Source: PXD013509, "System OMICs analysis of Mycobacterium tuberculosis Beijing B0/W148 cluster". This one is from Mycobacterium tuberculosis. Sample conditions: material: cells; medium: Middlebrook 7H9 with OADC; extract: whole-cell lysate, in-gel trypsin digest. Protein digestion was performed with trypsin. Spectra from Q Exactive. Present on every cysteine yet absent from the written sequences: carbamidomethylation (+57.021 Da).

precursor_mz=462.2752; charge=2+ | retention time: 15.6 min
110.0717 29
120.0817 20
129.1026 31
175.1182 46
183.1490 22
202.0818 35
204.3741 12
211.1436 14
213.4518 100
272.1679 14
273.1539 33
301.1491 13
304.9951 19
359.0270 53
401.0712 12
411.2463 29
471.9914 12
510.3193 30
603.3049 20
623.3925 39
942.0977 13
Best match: SGGVIVVHR [confident, 99%]
PTMs: none; Formula: C40H70N14O11; Error: +1.1 ppm; Intensity explained: 43%; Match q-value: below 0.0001; Source protein: Probable O-methyltransferase Rv1220c (Rv1220c, P9WJZ7); Protein positions: 166-174
What each peak is: {"110.0717": "H immonium", "175.1182": "y1", "202.0818": "b3", "273.1539": "a4", "301.1491": "b4", "411.2463": "y3", "510.3193": "y4", "623.3925": "y5"}